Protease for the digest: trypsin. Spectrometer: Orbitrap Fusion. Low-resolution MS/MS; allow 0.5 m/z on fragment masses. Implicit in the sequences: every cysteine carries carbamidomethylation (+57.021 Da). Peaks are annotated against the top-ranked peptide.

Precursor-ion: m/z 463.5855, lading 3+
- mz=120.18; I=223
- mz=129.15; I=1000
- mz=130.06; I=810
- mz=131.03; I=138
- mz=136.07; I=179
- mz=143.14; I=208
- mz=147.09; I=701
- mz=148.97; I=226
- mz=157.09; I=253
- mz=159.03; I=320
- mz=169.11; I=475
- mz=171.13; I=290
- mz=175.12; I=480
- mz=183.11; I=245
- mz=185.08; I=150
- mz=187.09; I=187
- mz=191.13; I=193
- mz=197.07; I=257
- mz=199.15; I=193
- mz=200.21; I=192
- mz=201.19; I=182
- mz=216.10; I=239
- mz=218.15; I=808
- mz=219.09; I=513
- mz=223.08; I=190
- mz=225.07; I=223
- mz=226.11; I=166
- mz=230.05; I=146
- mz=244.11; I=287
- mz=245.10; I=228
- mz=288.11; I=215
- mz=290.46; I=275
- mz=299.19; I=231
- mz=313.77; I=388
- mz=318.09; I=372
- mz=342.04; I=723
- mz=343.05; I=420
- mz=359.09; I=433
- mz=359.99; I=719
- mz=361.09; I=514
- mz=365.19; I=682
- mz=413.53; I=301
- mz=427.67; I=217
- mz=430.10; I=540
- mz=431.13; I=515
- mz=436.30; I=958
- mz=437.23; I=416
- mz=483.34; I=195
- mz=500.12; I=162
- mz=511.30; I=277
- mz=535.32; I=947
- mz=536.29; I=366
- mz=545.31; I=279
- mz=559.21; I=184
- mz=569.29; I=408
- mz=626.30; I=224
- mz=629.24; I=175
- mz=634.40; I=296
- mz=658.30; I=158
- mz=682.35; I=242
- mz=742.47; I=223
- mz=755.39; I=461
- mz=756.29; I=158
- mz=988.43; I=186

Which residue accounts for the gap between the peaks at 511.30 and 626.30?
It works out to 115.00, which fits aspartate (D) (residue mass 115.03).

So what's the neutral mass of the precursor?
1387.735 Da, which is the difference m/z − 1.00728 multiplied by 3.

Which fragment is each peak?
147.09 [y(1)], 218.15 [y(2)], 365.19 [y(3)], 183.11 [y(3)++], 436.30 [y(4)], 535.32 [y(5)], 634.40 [y(6)], 318.09 [y(6)++], 197.07 [b(2)], 511.30 [b(5)], 626.30 [b(6)], 313.77 [b(6)++], 755.39 [b(7)], 427.67 [b(8)++], 129.15 [y(1)-H2O], 169.11 [a(2)], 483.34 [a(5)], 120.18 [Imm-F], 536.29 [y(5) M+1], 756.29 [b(7) M+1]

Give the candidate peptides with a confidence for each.
* PVKDADEVVAFAK (prob. 99%)

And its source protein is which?
Biotin-dependent acyl-coenzyme A carboxylase alpha3 subunit (accA3, I7G6G9), residues 144 to 156.